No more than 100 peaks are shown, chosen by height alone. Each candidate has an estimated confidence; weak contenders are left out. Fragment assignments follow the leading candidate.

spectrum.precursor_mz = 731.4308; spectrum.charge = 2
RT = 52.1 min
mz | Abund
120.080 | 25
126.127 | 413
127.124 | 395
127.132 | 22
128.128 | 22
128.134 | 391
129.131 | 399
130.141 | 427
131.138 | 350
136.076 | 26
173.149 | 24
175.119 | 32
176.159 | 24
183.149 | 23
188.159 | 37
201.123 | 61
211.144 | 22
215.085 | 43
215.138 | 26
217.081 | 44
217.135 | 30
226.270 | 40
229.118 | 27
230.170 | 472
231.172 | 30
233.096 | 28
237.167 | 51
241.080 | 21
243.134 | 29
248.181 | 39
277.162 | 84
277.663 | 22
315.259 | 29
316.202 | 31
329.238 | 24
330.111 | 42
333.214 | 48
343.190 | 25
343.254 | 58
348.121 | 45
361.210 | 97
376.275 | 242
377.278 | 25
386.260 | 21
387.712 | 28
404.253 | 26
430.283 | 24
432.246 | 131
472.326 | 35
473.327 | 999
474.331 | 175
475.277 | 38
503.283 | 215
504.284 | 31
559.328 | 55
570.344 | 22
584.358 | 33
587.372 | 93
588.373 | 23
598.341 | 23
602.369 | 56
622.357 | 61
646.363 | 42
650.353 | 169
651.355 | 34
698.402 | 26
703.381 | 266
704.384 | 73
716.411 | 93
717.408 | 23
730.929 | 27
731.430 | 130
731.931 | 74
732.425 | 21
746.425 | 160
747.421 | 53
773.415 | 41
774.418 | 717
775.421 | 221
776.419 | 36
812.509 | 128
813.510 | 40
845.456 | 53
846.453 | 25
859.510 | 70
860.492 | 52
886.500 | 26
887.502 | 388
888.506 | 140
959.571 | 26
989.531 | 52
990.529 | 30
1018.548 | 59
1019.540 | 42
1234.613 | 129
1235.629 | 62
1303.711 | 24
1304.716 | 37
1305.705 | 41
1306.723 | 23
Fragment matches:
473.33 y2
230.17 whole tag
130.14 reporter ion
126.13 reporter ion
129.13 reporter ion
127.12 reporter ion
128.13 reporter ion
131.14 reporter ion
376.28 y1
503.28 b3
474.33 y2 M+1
650.35 b4
432.25 b2
731.43 precursor^2
812.51 y5
361.21 b1
731.93 precursor^2 M+1
622.36 a4
602.37 y3
860.49 b6
989.53 b7
333.21 a1
813.51 y5 M+1
651.36 b4 M+1
584.36 y3-H2O
504.28 b3 M+1
990.53 b7 M+1
231.17 whole tag M+1
959.57 y6
404.25 a2
377.28 y1 M+1
120.08 imm(F)
128.13 reporter ion
127.13 reporter ion
Sequence: [TMT6plex]-MAAFPLEPK[TMT6plex] (confidence 0.99)
Molecular formula: C63[13C]8H114N12[15N]2O16S; Monoisotopic mass: 1460.8467 Da; Precursor mass error: +0.2 ppm; Bond coverage: 7 of 8; Neutral mass: 1460.847 Da

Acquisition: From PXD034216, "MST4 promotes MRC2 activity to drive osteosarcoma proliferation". The sample was taken from Homo sapiens. Sample details: strain: SaOS-2; material: osteosarcoma cells; tmt mix: MST4 overexpression and empty vector control, three replicates each. Protein cleavage by trypsin. Acquired on Orbitrap Fusion with HCD.